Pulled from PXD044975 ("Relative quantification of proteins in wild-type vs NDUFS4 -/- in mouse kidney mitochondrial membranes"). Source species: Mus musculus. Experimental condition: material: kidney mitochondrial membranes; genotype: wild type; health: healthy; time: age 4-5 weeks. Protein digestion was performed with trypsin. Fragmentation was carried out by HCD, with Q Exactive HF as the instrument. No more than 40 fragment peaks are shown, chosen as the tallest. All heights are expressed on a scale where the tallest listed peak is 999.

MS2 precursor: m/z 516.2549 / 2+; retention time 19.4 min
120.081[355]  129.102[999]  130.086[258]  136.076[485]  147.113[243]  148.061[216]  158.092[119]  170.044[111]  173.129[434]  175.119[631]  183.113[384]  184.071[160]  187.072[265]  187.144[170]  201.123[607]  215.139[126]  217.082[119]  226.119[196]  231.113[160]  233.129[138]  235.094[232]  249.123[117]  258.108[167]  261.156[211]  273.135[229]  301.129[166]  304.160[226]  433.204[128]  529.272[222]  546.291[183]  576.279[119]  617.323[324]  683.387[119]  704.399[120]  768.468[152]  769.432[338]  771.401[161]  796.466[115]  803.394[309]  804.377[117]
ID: EVGEALEER [0.99]
Modified residues: none
Backbone bonds with an ion: 6 of 8
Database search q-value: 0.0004
Protein match: Coiled-coil domain-containing protein 127 (Ccdc127, Q3TC33)
Protein's organism: Mus musculus
Neutral mass: 1030.495 Da
Residues whose order the peaks leave open: E1-V2, G3-E4
Ion assignments:
  175.119 y1
  304.160 y2
  433.204 y3
  546.291 y4
  617.323 y5
  803.394 y7
  158.092 y1-NH3
  529.272 y4-NH3
  201.123 a2
  258.108 internal GEA